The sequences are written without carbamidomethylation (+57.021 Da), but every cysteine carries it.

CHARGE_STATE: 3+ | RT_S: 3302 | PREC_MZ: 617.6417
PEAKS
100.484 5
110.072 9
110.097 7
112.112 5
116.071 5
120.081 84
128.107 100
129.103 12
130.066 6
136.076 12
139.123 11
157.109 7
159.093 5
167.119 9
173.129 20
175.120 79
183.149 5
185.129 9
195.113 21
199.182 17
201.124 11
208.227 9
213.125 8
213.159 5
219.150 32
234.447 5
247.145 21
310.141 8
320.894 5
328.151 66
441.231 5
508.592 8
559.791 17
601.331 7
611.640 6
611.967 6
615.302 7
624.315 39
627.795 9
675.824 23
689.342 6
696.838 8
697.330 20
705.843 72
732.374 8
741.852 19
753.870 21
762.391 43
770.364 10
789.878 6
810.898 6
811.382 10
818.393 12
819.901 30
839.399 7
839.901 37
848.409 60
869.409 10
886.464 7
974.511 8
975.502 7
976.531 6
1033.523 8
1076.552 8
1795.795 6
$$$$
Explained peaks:
175.120 y1 +R
559.791 y8²⁺
624.315 y9²⁺ +E
705.843 y10²⁺ +Y
762.391 y11²⁺ +L
508.592 y11³⁺
819.901 y12²⁺ +D
848.409 y13²⁺ +G
213.125 b2 +(ac)-LG
328.151 b3 +D
441.231 b4 +L
157.109 y1-H2O
615.302 y9-H2O²⁺
696.838 y10-H2O²⁺
697.330 y10-NH3²⁺
753.870 y11-NH3²⁺
810.898 y12-H2O²⁺
811.382 y12-NH3²⁺
839.399 y13-H2O²⁺
839.901 y13-NH3²⁺
195.113 b2-H2O
310.141 b3-H2O
128.107 a1
185.129 a2
611.640 prec-H2O³⁺
611.967 prec-NH3³⁺
136.076 Y immonium
Proposed sequence: (ac)-LGDLYEEEMRELRR [80%]
Neutral mass: 1849.903 Da

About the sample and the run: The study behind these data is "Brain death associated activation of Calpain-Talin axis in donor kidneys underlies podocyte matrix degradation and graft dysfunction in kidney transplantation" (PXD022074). The analysed material came from Homo sapiens. Conditions of this sample: run type: fraction series; material: kidney cortex biopsy, pooled; fraction: gel slice 13. The digesting enzyme was trypsin. Mass spectrometer: Q Exactive HF.